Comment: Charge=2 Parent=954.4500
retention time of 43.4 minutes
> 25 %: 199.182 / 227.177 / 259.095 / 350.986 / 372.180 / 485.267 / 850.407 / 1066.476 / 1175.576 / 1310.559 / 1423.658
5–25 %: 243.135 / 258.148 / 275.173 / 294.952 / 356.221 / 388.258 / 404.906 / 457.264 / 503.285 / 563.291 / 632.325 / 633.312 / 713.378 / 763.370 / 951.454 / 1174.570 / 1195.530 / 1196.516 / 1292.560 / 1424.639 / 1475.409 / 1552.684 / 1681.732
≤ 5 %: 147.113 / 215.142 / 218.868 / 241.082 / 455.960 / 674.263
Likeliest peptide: IIEEIDEDTSMEDLQK (confident)
Modifications: none
Molecular formula: C79H130N18O34S
Monoisotopic mass: 1906.8718 Da
Precursor mass error: +7.2 ppm
Share of listed intensity explained: 79%
Cleavages seen: 14 of 15
Peaks accounted for:
m/z 1310.56: y11+
m/z 199.18: a2+
m/z 227.18: b2+
m/z 485.27: b4+
m/z 1066.48: y9+
m/z 1423.66: y12+
m/z 372.18: int IEE
m/z 850.41: y7+
m/z 259.10: int EE
m/z 356.22: b3+
m/z 951.45: y8+
m/z 632.33: y5+
m/z 243.14: int IE
m/z 1681.73: y14+
m/z 1552.68: y13+
m/z 1195.53: y10+
m/z 713.38: b6+
m/z 763.37: y6+
m/z 1292.56: y11-H2O+
m/z 503.29: y4+
m/z 258.15: y2-NH3+
m/z 388.26: y3+
m/z 275.17: y2+
m/z 147.11: y1+
m/z 241.08: int EE-H2O
m/z 215.14: int IE-CO

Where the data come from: Origin (species): Homo sapiens. Fragmentation | HCD.